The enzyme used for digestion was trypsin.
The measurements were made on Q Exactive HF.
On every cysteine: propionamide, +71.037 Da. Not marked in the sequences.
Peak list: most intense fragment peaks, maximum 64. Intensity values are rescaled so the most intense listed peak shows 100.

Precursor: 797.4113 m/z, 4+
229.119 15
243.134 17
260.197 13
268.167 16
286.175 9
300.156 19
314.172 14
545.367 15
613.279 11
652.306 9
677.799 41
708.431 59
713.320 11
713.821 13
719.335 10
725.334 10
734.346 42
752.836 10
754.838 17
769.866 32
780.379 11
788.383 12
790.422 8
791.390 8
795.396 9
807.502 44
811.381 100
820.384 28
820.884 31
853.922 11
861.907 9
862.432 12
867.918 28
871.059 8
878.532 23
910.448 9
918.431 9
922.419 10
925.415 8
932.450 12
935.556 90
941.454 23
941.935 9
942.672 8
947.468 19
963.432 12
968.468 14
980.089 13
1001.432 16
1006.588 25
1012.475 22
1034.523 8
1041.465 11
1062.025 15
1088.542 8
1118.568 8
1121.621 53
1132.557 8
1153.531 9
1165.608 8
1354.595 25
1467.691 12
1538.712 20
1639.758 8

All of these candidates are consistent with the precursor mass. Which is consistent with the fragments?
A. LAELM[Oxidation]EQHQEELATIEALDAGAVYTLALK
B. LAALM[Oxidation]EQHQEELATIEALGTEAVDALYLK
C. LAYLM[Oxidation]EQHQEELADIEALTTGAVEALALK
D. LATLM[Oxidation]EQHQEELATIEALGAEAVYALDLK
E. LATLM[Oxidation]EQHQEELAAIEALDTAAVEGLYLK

Select A (LAELM[Oxidation]EQHQEELATIEALDAGAVYTLALK). How many b and y ions match? 20 for A, 3 for B, 1 for C, 2 for D and 4 for E.

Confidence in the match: high
Matched peaks: 811.381 -> b14-H2O++ | 935.556 -> y9+ | 708.431 -> y6+ | 1121.621 -> y11+ | 807.502 -> y7+ | 734.346 -> b12++ | 677.799 -> b11++ | 769.866 -> b13++ | 820.884 -> b14++ iso1 | 820.384 -> b14++ | 867.918 -> b15-H2O++ | 1354.595 -> b11+ | 1006.588 -> y10+ | 941.454 -> b16++ | 878.532 -> y8+ | 1538.712 -> b13+ | 300.156 -> int ALD | 243.134 -> int EL | 545.367 -> y5+ | 229.119 -> int LD | 314.172 -> b3+ | 968.468 -> b8+ | 260.197 -> y2+ | 932.450 -> b16-H2O++ | 1467.691 -> b12+ | 613.279 -> b10++ | 725.334 -> b12-H2O++ | 286.175 -> a3+ | 1639.758 -> b14+